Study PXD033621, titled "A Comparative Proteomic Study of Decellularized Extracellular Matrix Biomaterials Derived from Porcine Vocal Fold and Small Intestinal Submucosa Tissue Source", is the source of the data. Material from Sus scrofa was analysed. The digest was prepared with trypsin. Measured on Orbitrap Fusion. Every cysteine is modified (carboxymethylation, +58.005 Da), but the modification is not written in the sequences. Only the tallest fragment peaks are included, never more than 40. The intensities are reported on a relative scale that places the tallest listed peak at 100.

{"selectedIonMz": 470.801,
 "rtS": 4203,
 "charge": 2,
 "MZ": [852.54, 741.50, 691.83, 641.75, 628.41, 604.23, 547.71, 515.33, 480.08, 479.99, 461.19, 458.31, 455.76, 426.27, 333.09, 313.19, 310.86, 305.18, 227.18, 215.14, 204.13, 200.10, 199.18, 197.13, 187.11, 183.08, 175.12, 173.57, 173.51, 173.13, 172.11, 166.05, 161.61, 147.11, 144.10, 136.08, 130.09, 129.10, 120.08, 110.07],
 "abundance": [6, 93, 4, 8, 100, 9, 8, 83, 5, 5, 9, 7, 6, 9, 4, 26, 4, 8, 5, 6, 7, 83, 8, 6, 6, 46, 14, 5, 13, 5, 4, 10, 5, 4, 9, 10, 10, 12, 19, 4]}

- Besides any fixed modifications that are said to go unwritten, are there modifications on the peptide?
  None to report.

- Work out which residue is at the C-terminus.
  Arginine, R.

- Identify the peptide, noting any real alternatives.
  AQILGGILR
Reliability: 0.99
Runners-up: n/a

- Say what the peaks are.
  628.41: y6; 741.50: y7; 515.33: y5; 200.10: b2; 183.08: b2-NH3; 313.19: b3; 175.12: y1; 426.27: b4; 199.18: internal IL-CO; 458.31: y4; 852.54: y8-NH3; 227.18: internal IL; 172.11: a2

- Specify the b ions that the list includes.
  b2, b3 and b4.